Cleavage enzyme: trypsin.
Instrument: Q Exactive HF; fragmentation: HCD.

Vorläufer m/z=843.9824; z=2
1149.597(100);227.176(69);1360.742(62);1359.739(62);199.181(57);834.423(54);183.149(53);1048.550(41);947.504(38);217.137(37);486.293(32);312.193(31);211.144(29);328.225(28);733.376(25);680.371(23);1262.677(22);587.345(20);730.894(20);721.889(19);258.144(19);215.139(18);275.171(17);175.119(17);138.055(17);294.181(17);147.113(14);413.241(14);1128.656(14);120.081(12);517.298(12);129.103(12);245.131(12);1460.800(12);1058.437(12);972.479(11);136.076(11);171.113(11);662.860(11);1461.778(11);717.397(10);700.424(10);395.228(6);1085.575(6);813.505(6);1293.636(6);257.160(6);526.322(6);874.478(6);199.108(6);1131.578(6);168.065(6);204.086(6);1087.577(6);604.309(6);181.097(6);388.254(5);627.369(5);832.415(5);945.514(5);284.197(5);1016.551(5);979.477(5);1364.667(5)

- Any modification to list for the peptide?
  Yes (deamidation on Q12).

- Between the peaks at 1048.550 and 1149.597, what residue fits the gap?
  The spacing of 101.047 matches threonine (T), whose residue mass is 101.048.

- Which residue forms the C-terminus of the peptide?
  It is lysine (K).

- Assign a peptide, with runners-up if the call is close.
  LLTPITTLTSEQ[Deamidated]IQK
Confidence: 0.99

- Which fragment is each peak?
  * 147.113 = y(1)
* 275.171 = y(2)
* 388.254 = y(3)
* 517.298 = y(4)
* 733.376 = y(6)
* 834.423 = y(7)
* 947.504 = y(8)
* 1048.550 = y(9)
* 1149.597 = y(10)
* 1262.677 = y(11)
* 1359.739 = y(12)
* 680.371 = y(12)²⁺
* 1460.800 = y(13)
* 730.894 = y(13)²⁺
* 227.176 = b(2)
* 328.225 = b(3)
* 129.103 = y(1)-H2O
* 257.160 = y(2)-H2O
* 258.144 = y(2)-NH3
* 1131.578 = y(10)-H2O
* 721.889 = y(13)-H2O²⁺
* 199.181 = a(2)
* 171.113 = int. TP-CO
* 181.097 = int. TP-H2O
* 183.149 = int. PI-CO
* 199.108 = int. TP
* 211.144 = int. PI
* 215.139 = int. LT
* 294.181 = int. LTP-H2O
* 312.193 = int. LTP
* 413.241 = int. TPIT
* 526.322 = int. PITTL
* 627.369 = int. PITTLT
* 1360.742 = y(12) 13C

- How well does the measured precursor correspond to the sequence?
  Theory gives m/z 843.9798; the error is then +3.0 ppm.

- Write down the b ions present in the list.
  b2 and b3.

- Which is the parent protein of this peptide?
  Collagen alpha-3(VI) chain (COL6A3, P12111), residues 1404 to 1418.

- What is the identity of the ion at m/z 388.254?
  The peak at m/z 388.254 belongs to y(3), i.e. the last 3 residues (IQK), charge 1+.